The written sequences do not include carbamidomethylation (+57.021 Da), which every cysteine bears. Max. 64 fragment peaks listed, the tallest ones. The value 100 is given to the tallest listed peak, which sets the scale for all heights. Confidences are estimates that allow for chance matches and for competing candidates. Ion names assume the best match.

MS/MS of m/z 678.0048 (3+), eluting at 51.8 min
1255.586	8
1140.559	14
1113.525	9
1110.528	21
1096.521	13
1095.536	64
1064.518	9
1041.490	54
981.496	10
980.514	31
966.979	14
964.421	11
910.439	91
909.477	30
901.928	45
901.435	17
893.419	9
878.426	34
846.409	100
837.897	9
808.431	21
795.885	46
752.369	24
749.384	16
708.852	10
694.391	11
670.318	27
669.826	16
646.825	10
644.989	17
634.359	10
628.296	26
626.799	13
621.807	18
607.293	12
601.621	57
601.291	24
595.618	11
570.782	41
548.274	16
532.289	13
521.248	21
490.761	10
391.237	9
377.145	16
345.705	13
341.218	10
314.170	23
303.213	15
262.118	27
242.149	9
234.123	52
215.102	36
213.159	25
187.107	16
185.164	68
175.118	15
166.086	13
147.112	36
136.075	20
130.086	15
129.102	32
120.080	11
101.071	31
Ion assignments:
mz,ion
175.12,y1
345.71,y5^2
532.29,y8^2
708.85,y11^2
752.37,y12^2
795.89,y13^2
846.41,y14^2
910.44,y15^2
966.98,y16^2
644.99,y16^3
213.16,b2
341.22,b3
607.29,b11^2
837.90,y14-17^2
901.44,y15-18^2
901.93,y15-17^2
185.16,a2
101.07,imm(Q)
120.08,imm(F)
136.08,imm(Y)
Best hit: VLQTSSSHEPFEVPYRR 90%
Molecular formula: C90H138N26O28; Calculated monoisotopic mass: 2031.0174 Da; Precursor error: -12.2 ppm; Intensity explained: 38%; Bond coverage: 10 of 16; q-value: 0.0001; Neutral mass: 2030.993 Da; Order taken from the database: S7-E9, P10-F11, V13-R16
Looks chimeric with: VDVYEDKDMLK [z=2] - y1 147.11, b2 215.10, b3 314.17, y3 391.24, y5 634.36, y6 749.38, y7 878.43, b8 964.42, y8 1041.49, y9 1140.56, y10 1255.59

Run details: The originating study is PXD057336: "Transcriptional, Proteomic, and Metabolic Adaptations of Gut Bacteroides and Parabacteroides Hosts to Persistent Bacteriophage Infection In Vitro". Enzymatic digestion was performed using trypsin. Fragmentation by HCD; spectra measured on Orbitrap Exploris 480.